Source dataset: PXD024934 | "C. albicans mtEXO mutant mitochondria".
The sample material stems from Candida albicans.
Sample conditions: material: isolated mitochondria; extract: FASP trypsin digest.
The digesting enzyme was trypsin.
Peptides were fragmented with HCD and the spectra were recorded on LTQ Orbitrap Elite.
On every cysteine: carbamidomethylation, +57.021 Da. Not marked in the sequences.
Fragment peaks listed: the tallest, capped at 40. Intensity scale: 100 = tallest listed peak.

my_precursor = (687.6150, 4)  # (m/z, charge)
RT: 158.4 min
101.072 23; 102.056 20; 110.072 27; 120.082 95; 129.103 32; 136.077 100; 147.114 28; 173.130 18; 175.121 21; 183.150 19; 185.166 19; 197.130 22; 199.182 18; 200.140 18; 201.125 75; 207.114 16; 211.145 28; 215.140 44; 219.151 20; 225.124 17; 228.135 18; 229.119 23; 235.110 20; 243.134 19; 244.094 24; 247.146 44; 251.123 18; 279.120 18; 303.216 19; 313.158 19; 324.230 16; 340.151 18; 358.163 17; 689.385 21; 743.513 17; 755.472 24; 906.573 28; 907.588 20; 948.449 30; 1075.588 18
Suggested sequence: DIYAAADVPIHWEPVDVTPLLIDGK, 0.50
Assigned peaks: 147.114 is y1; 755.472 is y7; 229.119 is b2; 129.103 is y1-H2O; 689.385 is y13-H2O++; 201.125 is a2; 324.230 is int PLL; 102.056 is immonium E; 110.072 is immonium H; 136.077 is immonium Y